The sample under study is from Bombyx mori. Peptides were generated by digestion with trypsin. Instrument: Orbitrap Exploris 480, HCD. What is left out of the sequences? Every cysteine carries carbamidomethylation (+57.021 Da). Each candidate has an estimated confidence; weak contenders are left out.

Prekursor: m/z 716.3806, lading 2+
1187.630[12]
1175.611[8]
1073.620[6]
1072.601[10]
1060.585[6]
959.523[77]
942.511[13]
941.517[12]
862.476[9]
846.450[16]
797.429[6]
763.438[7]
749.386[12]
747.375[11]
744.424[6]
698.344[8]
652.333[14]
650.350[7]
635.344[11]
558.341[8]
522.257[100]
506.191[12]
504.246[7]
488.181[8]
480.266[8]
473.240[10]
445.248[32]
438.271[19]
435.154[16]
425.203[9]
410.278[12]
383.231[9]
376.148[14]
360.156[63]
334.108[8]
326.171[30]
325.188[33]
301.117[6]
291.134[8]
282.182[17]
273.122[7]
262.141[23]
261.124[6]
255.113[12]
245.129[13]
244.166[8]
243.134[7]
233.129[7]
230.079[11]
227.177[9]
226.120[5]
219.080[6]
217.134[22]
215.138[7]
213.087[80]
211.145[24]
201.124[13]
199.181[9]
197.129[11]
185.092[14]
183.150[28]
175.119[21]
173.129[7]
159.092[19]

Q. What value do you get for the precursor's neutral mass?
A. 1430.747 Da; that is (m/z − 1.00728) times 2.

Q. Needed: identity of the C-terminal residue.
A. The residue is lysine (K).

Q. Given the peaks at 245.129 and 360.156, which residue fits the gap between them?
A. A gap of 115.027 fits aspartate (D), residue mass 115.027.

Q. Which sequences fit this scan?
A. FPDLPLNIPYDK
Est. probability: 99%

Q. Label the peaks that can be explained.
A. 262.141 y2, 425.203 y3, 522.257 y4, 635.344 y5, 749.386 y6, 862.476 y7, 959.523 y8, 480.266 y8^2+, 1072.601 y9, 1187.630 y10, 245.129 b2, 360.156 b3, 473.240 b4, 797.429 b7, 504.246 y4-18, 941.517 y8-18, 217.134 a2, 445.248 a4, 325.188 int(PLN), 326.171 int(PDL), 376.148 int(PYD), 438.271 int(LPLN), 650.350 int(PDLPLN)